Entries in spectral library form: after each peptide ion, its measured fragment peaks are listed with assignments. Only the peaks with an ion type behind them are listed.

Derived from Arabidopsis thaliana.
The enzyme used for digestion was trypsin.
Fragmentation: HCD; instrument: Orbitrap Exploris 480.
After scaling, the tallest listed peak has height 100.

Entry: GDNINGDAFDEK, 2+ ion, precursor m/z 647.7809
[129.102, 100.0] [y1-H2O]; [147.113, 52.6] [y1]; [895.381, 50.0] [y8]; [781.341, 34.6] [y7]; [287.098, 34.0] [b3]
[130.086, 26.4] [y1-NH3]; [276.155, 22.9] [y2]; [120.081, 21.6] [immonium F]; [173.056, 16.6] [b2]; [609.288, 16.5] [y5]
[391.184, 15.9] [y3]; [258.145, 14.9] [y2-H2O]; [145.061, 11.8] [a2]; [538.252, 9.7] [y4]
Estimated probability: 99%

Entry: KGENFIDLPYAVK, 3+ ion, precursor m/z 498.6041
[120.081, 100.0] [immonium F]; [129.102, 69.4] [y1-H2O]; [147.113, 35.8] [y1]; [136.076, 31.2] [immonium Y]; [576.275, 27.7] [b5]
[332.160, 21.9] [internal PYA]; [130.086, 20.0] [y1-NH3]; [577.329, 19.7] [y5]; [805.436, 16.8] [y7]; [804.396, 12.4] [b7]
[429.205, 10.0] [b4]; [559.246, 9.9] [b5-NH3]; [289.170, 8.8] [y5 2+]; [317.216, 7.2] [y3]; [246.182, 7.1] [y2]
[548.279, 6.7] [a5]; [412.182, 6.3] [b4-NH3]
Estimated probability: 99%